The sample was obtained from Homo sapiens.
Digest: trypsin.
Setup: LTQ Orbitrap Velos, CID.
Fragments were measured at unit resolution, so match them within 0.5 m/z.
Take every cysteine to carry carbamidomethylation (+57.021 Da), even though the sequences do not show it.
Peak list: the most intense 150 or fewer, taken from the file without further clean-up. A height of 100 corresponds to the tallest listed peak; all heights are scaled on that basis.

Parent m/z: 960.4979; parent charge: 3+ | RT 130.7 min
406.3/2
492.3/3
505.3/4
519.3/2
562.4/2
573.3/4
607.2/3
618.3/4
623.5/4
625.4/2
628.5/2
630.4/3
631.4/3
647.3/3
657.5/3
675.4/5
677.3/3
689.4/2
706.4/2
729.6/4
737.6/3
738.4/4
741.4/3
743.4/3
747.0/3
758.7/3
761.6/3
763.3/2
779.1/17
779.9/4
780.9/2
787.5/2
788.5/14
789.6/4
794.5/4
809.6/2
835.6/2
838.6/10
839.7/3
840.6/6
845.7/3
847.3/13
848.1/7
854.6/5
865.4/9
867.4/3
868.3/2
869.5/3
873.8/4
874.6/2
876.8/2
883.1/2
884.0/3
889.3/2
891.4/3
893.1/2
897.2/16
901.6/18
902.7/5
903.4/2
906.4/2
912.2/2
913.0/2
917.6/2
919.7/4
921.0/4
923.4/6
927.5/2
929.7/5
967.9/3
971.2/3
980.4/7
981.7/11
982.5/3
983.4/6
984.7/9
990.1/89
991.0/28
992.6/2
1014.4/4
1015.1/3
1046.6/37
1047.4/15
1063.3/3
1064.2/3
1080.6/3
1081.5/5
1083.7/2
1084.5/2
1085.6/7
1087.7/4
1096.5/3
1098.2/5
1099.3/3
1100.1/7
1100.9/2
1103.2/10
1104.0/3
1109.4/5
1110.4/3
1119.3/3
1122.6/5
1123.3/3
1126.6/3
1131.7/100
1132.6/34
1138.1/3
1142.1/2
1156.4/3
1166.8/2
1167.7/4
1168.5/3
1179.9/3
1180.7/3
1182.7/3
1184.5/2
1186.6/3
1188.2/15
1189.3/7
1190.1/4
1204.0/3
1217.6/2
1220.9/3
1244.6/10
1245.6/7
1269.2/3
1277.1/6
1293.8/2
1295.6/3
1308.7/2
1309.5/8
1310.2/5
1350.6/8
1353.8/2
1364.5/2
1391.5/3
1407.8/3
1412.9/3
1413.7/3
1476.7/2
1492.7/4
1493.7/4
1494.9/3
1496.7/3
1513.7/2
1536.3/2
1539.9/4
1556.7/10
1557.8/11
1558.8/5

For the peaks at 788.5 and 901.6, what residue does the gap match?
The distance between the peaks is 113.1, which fits the residue mass of leucine or isoleucine (L/I), 113.1.

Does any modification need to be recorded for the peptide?
Reportable modification: yes; oxidation on M16 and a heavy SILAC label on R25.

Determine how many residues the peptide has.
A total of 25 residues.

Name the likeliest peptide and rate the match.
* VYELLGLLGEVHPSEM(ox)INNAENLFR(+6), high

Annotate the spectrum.
505.3 (b4) | 618.3 (b5) | 675.4 (b6) | 779.1 (y13^2) | 788.5 (b7) | 789.6 (b7 iso1) | 838.6 (y14-H2O^2) | 847.3 (y14^2) | 869.5 (y7) | 897.2 (y15^2) | 901.6 (b8) | 902.7 (b8 iso1) | 990.1 (y17^2) | 1046.6 (y18^2) | 1087.7 (b10) | 1103.2 (y19^2) | 1131.7 (y20^2) | 1186.6 (b11) | 1188.2 (y21^2) | 1244.6 (y22^2) | 1350.6 (b24^2) | 1556.7 (y13) | 1557.8 (y13 iso1)